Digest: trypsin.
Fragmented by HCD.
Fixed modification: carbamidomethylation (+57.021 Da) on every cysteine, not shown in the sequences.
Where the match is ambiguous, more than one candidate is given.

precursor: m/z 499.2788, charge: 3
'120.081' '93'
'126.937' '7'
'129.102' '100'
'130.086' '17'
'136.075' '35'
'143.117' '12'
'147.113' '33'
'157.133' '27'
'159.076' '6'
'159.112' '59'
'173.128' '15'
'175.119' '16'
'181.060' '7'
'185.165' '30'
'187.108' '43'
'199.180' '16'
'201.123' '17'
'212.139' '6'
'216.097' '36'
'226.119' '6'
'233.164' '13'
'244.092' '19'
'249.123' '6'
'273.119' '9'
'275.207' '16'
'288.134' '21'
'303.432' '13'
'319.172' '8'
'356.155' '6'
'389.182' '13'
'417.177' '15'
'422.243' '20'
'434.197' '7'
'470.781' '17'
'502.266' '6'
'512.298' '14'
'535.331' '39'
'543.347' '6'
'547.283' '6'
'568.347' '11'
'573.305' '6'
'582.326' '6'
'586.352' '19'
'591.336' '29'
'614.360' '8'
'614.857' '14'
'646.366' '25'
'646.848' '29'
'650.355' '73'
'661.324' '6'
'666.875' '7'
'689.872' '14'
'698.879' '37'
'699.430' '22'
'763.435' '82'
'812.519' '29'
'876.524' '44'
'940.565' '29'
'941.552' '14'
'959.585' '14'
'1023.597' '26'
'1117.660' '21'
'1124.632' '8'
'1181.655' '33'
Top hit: VSQGTFLIDIM(+15.99)KK
Confidence: 0.99
Molecular formula: C67H114N16O20S; Theoretical neutral mass: 1494.8116 Da; Precursor error: +2.0 ppm; Matched intensity: 65%; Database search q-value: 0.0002; Measured neutral mass: 1494.815 Da; Order not fixed by the main ion series: none
Fragment ions: {"y1 +K": 147.113, "y2 +K": 275.207, "y3 +M(+15.99)": 422.243, "y4 +I": 535.331, "y5 +D": 650.355, "y6 +I": 763.435, "y7 +L": 876.524, "y8 +F": 1023.597, "y8^2": 512.298, "y9 +T": 1124.632, "y10 +G": 1181.655, "y10^2": 591.336, "y12^2 +SQ": 698.879, "b2 +VS": 187.108, "y1-H2O": 129.102, "y1-NH3": 130.086, "y7-CH4SO": 812.519, "y10-CH4SO": 1117.660, "y10-H2O^2": 582.326, "y11-H2O^2": 646.366, "y11-NH3^2": 646.848, "y12-H2O^2": 689.872, "a2": 159.112, "int. GT": 159.076, "int. SQ": 216.097, "int. TF": 249.123, "int. SQG": 273.119, "Imm-F": 120.081}